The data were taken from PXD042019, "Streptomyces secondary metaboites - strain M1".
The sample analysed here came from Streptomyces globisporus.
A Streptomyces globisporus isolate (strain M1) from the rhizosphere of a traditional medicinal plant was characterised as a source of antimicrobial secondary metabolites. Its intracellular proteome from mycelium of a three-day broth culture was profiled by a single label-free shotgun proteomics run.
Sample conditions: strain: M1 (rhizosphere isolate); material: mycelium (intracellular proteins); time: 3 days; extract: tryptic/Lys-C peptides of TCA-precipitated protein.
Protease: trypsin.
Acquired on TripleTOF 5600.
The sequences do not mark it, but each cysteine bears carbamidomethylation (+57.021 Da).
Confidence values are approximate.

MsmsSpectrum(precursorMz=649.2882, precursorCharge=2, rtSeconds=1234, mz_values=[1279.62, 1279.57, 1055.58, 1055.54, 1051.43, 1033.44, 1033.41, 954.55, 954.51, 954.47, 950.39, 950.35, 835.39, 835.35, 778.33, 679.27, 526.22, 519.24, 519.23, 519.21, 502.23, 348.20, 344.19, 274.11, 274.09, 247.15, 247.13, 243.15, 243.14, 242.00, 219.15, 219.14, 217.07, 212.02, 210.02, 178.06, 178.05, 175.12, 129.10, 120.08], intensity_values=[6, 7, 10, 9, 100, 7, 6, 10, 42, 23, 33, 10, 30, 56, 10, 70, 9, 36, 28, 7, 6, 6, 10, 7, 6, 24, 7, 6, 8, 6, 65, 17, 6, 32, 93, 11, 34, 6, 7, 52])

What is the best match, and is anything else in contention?
FVTDGVCPSCR
Assignment confidence: very strong, 99%
Could also be: n/a

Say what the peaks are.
{"imm. F": 120.08, "y1": 175.12, "a2": 219.15, "b2": 247.15, "int(TDG)": 274.11, "b3": 348.20, "b5-H2O": 502.23, "y4": 519.23, "y9²⁺": 526.22, "y5": 679.27, "y6": 778.33, "y7": 835.35, "y8": 950.39, "y9-H2O": 1033.41, "y9": 1051.43}

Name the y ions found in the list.
y1, y4, y5, y6, y7, y8 and y9.

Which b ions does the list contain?
b2 and b3.